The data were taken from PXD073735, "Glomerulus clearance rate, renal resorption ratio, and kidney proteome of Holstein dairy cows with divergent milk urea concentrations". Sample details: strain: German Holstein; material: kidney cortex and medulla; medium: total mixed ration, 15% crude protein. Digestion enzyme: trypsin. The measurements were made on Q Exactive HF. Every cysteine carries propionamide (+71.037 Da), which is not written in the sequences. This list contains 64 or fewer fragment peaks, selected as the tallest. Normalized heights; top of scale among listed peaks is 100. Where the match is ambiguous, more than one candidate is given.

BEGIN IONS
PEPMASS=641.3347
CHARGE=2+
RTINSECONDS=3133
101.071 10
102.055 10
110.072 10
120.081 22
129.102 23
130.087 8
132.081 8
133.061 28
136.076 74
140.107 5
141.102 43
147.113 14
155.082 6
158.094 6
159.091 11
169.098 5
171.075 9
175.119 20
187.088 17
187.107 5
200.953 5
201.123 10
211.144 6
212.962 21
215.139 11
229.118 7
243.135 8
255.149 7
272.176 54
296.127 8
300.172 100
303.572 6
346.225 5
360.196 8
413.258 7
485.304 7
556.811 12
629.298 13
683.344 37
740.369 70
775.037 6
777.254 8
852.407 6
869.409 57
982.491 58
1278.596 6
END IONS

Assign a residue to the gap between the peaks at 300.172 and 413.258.
The residue matching the gap of 113.086 is leucine or isoleucine (L/I), residue mass 113.084.

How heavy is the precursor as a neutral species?
The value is 1280.655 Da, the product of (m/z − 1.00728) and 2.

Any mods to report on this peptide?
No modifications to list.

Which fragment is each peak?
y1 +R 175.119; y3 +GQ 360.196; y6 +PPE 683.344; y7 +G 740.369; y8 +E 869.409; y9 +I 982.491; b2 +LW 300.172; b3 +I 413.258; y1-NH3 158.094; a2 272.176; internal GP 155.082; internal IE-CO 215.139; internal IE 243.135; imm Q 101.071; imm E 102.055; imm W 159.091

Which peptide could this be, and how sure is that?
{"LWIEGPPEGQR": "99%"}

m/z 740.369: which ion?
At m/z 740.369: y7, corresponding to the last 7 residues (GPPEGQR), charge 1+.

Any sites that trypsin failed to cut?
Count: 0.

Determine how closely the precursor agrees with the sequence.
The expected m/z is 641.3329, making the error +2.7 ppm.

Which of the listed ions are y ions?
y1, y3, y6, y7, y8 and y9.